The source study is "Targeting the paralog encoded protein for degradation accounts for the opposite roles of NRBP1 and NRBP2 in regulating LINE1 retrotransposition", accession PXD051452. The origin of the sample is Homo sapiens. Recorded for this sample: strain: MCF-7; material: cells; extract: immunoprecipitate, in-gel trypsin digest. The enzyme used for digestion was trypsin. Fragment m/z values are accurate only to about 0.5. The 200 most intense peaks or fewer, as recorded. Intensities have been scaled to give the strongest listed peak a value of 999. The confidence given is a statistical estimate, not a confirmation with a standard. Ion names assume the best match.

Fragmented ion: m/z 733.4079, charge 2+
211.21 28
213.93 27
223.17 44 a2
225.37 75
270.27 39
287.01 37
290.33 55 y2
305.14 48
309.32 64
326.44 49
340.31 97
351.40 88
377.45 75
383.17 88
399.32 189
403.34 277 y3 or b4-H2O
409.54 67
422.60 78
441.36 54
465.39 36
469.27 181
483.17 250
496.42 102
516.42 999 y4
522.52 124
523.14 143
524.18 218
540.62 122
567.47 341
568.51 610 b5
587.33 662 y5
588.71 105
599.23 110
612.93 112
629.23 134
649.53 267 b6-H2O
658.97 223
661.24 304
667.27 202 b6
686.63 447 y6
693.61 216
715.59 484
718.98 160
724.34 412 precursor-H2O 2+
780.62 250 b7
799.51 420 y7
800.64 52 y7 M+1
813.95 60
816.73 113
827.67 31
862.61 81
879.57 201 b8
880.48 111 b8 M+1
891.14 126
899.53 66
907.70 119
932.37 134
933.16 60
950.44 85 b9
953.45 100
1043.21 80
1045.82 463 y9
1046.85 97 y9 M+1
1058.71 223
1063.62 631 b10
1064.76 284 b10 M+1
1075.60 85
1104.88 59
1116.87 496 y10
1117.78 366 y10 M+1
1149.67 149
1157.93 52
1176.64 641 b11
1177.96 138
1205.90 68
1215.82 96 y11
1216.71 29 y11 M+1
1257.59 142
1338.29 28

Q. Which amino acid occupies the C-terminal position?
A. R = arginine.

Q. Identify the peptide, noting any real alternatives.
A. SYVAM[Oxidation]VIVALIDR - 0.99